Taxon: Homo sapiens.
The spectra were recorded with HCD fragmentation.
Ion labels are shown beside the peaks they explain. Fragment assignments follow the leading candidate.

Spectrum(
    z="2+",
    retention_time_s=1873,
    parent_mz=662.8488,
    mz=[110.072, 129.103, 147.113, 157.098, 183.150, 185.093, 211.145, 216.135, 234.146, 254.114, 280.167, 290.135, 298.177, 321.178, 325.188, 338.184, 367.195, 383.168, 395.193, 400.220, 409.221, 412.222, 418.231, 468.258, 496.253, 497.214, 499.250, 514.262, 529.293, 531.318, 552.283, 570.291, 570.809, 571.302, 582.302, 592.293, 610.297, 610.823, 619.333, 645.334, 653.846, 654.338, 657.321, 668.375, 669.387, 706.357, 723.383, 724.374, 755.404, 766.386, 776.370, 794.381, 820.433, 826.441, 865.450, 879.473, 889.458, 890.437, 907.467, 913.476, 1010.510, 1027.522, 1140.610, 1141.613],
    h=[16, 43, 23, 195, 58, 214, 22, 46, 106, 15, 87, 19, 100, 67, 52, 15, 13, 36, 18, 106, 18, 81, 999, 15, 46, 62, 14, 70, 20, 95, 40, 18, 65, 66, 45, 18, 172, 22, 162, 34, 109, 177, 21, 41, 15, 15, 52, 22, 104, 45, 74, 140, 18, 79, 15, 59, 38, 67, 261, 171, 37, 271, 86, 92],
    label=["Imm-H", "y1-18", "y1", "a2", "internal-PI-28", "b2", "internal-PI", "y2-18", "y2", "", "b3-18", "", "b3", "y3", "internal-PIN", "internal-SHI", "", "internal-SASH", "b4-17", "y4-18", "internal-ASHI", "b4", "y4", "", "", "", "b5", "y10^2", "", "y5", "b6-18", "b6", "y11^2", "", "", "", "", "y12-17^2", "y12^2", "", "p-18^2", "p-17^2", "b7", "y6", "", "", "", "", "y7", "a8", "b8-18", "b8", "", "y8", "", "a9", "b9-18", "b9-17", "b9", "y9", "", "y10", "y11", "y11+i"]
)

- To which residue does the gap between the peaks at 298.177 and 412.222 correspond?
  The match is asparagine (N): gap 114.045, residue mass 114.043.

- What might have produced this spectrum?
  1. SPINSASHIPSSK 99%

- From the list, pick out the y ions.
  y1, y2, y3, y4, y5, y6, y7, y8, y9, y10, y11 and y12.